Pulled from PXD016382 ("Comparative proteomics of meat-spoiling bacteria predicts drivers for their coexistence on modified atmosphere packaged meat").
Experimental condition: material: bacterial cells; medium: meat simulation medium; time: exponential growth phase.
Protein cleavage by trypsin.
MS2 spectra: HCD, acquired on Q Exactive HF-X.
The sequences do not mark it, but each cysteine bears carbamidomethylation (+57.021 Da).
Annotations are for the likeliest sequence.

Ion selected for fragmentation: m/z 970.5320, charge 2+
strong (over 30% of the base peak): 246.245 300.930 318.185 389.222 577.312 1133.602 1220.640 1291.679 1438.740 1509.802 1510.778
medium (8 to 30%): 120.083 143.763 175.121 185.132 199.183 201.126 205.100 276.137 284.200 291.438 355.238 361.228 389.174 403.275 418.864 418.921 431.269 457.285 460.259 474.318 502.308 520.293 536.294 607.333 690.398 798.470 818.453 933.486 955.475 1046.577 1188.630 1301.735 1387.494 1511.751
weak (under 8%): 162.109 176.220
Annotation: 120.083 = Imm-F; 175.121 = y1; 185.132 = int(IA); 201.126 = int(SL); 205.100 = b2; 284.200 = int(GLI); 318.185 = b3; 355.238 = int(GLIA); 403.275 = a4; 431.269 = b4; 502.308 = b5; 520.293 = y4; 577.312 = y5; 690.398 = y6; 818.453 = y7; 933.486 = y8; 1046.577 = y9; 1133.602 = y10; 1220.640 = y11; 1291.679 = y12; 1438.740 = y13; 1509.802 = y14
Call: FGLIAFASSLDQIGPFTR (0.99)
Elemental formula: C91H138N22O25
Monoisotopic mass: 1939.0203 Da
Explained intensity: 58%
Cleavages seen: 14 of 17
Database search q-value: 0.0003
Neutral mass: 1939.049 Da
Residues the ladder does not order: F1-G2, P15-T17